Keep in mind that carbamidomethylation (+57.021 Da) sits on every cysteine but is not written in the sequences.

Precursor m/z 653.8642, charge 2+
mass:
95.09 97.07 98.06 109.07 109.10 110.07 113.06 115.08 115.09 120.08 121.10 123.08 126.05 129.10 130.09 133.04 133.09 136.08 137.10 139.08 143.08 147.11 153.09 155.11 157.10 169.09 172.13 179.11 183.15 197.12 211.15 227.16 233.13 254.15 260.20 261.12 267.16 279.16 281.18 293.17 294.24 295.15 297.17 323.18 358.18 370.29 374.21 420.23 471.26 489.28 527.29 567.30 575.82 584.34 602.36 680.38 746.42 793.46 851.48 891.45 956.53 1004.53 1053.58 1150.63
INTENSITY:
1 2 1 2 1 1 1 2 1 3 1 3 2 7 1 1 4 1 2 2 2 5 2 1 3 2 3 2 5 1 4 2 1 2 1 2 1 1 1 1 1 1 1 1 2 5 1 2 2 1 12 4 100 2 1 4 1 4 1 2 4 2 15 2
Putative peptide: [+43.0058]-LPPYLIFCIK [99%]
Modifications: carbamylation on the N-terminus
Elemental formula: C64H99N13O14S
Theoretical neutral mass: 1305.7155 Da
Precursor mass error: -1.3 ppm
Species: Homo sapiens
Measured neutral mass: 1305.714 Da
Ions assigned: {"120.08": "immonium F", "129.10": "a1+", "130.09": "y1-NH3+", "133.04": "immonium C(cam)", "136.08": "immonium Y", "147.11": "y1+", "157.10": "b1+", "233.13": "PY-CO internal", "254.15": "b2+", "260.20": "y2+", "261.12": "PY internal", "358.18": "PPY internal", "374.21": "PYL internal", "420.23": "y3+", "471.26": "PPYL internal", "527.29": "y8++", "567.30": "y4+", "575.82": "y9++", "584.34": "PPYLI internal", "680.38": "y5+", "793.46": "y6+", "956.53": "y7+", "1053.58": "y8+", "1150.63": "y9+"}

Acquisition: The sample was prepared from Homo sapiens. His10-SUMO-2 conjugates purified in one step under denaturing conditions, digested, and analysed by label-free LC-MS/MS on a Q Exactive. Recorded for this sample: strain: U2OS; treatment: hydroxyurea; time: 2 h; extract: His10-SUMO-2 conjugate purification (denaturing). The protein sample was treated with trypsin for digestion. Method used for fragmentation: HCD.